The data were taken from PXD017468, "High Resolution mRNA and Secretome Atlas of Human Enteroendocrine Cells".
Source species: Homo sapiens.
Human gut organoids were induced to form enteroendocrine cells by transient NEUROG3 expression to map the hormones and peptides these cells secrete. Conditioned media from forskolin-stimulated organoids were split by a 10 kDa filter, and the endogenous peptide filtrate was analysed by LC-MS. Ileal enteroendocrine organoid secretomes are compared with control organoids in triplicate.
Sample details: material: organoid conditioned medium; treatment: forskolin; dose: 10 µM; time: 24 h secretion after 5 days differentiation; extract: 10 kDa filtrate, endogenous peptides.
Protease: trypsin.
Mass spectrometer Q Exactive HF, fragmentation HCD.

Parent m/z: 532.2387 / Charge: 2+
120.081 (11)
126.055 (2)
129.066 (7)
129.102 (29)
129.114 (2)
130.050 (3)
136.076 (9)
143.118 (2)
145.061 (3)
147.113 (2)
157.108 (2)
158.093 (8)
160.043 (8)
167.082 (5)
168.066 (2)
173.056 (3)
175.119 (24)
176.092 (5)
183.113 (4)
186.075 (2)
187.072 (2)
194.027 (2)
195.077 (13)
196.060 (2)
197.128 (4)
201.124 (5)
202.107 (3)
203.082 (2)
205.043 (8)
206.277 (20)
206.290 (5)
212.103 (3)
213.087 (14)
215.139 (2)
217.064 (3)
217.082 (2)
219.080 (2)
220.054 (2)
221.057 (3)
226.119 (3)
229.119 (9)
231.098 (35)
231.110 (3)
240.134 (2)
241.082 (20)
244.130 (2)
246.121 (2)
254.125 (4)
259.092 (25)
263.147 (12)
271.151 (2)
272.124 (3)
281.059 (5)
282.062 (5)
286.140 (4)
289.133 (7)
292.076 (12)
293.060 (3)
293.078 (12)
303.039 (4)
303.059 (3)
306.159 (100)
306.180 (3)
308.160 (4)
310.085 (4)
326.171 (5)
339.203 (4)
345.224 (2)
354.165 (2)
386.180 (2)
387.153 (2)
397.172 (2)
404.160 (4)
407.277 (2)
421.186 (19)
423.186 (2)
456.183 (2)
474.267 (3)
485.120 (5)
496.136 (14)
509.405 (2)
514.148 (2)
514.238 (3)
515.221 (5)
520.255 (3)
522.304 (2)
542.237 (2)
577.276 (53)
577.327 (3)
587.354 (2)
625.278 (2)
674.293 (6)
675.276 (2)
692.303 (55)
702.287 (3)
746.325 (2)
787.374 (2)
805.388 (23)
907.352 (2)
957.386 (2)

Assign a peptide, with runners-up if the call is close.
- EEIDGVDMR [90%]

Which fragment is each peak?
y1 +R	175.119
y2 +M	306.159
y3 +D	421.186
y4 +V	520.255
y5 +G	577.276
y6 +D	692.303
y7 +I	805.388
b2 +EE	259.092
y1-H2O	157.108
y1-NH3	158.093
y2-NH3	289.133
y3-NH3	404.160
y6-H2O	674.293
y6-NH3	675.276
y7-H2O	787.374
b2-H2O	241.082
b3-H2O	354.165
b6-H2O	625.278
a2	231.098
internal-DG-CO	145.061
internal-DG	173.056
internal-ID-CO	201.124
internal-ID	229.119
internal-DGV	272.124
internal-IDG	286.140
internal-DGVD	387.153
R immonium	129.114